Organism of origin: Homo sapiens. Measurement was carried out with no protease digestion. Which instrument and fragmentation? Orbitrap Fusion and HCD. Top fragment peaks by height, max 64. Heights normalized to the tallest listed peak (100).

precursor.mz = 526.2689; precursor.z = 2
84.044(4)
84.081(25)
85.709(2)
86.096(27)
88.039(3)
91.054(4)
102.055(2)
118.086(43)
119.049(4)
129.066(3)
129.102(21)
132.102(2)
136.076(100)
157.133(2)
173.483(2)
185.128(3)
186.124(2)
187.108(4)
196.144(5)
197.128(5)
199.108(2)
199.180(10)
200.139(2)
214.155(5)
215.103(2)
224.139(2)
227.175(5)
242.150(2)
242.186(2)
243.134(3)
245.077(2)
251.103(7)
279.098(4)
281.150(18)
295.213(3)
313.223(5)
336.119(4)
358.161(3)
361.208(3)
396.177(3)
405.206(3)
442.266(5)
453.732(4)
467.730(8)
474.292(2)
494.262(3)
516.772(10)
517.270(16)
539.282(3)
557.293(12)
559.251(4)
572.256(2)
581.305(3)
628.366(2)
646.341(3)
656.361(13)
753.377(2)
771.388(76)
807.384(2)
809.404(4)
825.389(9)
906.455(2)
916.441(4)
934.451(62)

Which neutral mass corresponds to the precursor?
Neutral mass = 2 × (m/z − 1.00728) = 1050.523 Da.

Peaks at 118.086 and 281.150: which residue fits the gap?
The observed gap, 163.064, agrees with the residue mass of tyrosine (Y), 163.063.

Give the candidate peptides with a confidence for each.
KALEDVDYV
Reliability: 99%
Not ruled out: nothing close

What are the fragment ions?
imm E-H2O = 84.044; imm K-NH3 = 84.081; imm L/I = 86.096; imm D = 88.039; imm E = 102.055; y1 = 118.086; imm Y = 136.076; AL-CO internal = 157.133; AL internal = 185.128; DV-CO internal = 187.108; b2 = 200.139; DV internal = 215.103; LE internal = 243.134; ED internal = 245.077; DY-CO internal = 251.103; DY internal = 279.098; y2 = 281.150; b3-H2O = 295.213; b3 = 313.223; LED internal = 358.161; y3 = 396.177; b4 = 442.266; b8²⁺ = 467.730; b5-H2O = 539.282; b5 = 557.293; a6 = 628.366; b6 = 656.361; b7-H2O = 753.377; b7 = 771.388; a8 = 906.455; b8-H2O = 916.441; b8 = 934.451